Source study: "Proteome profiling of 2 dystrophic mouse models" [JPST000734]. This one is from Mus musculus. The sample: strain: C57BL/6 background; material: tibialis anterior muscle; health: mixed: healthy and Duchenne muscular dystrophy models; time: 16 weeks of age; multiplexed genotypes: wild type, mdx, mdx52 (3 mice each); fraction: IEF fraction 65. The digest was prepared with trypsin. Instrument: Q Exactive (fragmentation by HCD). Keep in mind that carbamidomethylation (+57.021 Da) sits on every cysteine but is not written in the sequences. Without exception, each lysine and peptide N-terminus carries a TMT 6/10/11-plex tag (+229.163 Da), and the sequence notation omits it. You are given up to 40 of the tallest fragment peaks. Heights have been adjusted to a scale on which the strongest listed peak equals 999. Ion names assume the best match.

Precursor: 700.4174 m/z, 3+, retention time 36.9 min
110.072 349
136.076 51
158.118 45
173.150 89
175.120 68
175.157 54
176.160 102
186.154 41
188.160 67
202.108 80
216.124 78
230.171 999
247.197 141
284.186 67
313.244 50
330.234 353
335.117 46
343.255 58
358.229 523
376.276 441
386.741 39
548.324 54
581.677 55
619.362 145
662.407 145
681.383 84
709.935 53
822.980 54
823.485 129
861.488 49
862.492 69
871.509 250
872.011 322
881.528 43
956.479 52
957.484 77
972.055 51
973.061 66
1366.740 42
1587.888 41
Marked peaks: y1 (376.28), y3 (548.32), y4 (619.36), y6 (861.49), y9++ (709.94), y11++ (822.98), y12++ (871.51), b1 (358.23), b4 (681.38), b12++ (862.49), a1 (330.23), internal PPESLK (881.53), intact tag (230.17), y12++ 13C (872.01)
Assignment: QPPESLKLEAGDK 0.99
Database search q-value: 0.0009
From protein: NADH dehydrogenase [ubiquinone] iron-sulfur protein 3, mitochondrial (Ndufs3, Q9DCT2)
Location: 246-258
Residues the ladder does not order: P3-E4, S5-K7, L8-E9, G11-D12